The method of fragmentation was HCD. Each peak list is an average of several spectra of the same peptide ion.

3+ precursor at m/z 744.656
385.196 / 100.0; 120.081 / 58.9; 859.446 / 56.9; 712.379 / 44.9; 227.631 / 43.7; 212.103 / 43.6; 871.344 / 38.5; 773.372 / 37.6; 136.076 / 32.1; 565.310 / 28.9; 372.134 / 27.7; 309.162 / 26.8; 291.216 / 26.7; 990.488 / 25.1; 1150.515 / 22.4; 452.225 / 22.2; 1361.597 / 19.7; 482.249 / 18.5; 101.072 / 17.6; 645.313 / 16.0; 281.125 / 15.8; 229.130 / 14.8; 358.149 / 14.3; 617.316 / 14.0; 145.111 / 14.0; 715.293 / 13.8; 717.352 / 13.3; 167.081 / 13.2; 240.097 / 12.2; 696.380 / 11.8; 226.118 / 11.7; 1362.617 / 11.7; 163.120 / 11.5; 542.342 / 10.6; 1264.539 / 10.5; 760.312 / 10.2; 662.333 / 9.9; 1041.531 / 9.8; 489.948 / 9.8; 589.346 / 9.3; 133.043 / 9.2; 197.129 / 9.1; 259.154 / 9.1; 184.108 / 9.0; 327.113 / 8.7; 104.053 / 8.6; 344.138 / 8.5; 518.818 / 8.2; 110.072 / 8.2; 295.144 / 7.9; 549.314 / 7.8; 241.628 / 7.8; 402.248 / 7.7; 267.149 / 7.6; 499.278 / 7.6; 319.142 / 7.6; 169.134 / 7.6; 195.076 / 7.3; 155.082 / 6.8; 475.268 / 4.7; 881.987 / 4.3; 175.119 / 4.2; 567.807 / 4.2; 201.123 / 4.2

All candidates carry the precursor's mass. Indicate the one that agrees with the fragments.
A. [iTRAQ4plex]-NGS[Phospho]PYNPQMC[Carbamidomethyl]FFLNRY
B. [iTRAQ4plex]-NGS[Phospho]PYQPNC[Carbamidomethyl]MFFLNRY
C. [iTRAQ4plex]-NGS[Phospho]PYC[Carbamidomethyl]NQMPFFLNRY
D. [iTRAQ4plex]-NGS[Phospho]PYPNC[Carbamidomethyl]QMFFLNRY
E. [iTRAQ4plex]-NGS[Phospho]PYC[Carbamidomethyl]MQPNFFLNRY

Select B ([iTRAQ4plex]-NGS[Phospho]PYQPNC[Carbamidomethyl]MFFLNRY). The b and y ion matches total 6 for A, 8 for B, 5 for C, 6 for D and 5 for E.

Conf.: 99%
Peak assignments:
385.196: b3-H3PO4
120.081: imm F
859.446: y6
712.379: y5
212.103: internal PN
871.344: b6
773.372: b6-H3PO4
136.076: imm Y
565.310: y4
372.134: internal PNC[Carbamidomethyl]
990.488: y7
1150.515: y8
452.225: y3
482.249: b4-H3PO4
101.072: imm Q
645.313: b5-H3PO4
145.111: tag ion
226.118: internal QP
760.312: internal PYQPNC[Carbamidomethyl]
133.043: imm C(cam)
259.154: b1
184.108: internal PN-CO
104.053: imm M
295.144: internal FF
267.149: internal FF-CO